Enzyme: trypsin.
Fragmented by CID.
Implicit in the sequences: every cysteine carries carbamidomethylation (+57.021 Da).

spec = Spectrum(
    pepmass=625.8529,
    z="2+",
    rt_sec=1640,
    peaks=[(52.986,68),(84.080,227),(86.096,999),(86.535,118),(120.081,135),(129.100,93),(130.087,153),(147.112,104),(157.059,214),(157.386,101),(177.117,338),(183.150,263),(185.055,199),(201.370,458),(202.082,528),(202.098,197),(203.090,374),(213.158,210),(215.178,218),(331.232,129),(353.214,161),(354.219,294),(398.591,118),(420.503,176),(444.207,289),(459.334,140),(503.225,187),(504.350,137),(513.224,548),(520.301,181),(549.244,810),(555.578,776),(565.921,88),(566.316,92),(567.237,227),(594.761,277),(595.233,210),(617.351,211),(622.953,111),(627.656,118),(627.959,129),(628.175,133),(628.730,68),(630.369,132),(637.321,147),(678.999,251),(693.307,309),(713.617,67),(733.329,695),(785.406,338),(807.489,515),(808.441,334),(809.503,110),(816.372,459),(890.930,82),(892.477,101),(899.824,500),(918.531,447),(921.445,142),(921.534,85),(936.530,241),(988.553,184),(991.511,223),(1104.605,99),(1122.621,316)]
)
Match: SNIEEVLLALK with a sodium ion in place of a proton (+21.982 Da); the site is not settled, probable
Matched peaks:
* 147.112 = y1 +K
* 331.232 = y3 +AL
* 807.489 = y7
* 936.530 = y8 +E
* 202.082 = b2 +SN
* 444.207 = b4 +IE
* 595.233 = b5 +E(na)
* 991.511 = b9
* 1104.605 = b10 +L
* 130.087 = y1-NH3
* 918.531 = y8-H2O
* 185.055 = b2-NH3
* 567.237 = a5
* 84.080 = K-NH3 immonium
* 86.096 = L/I immonium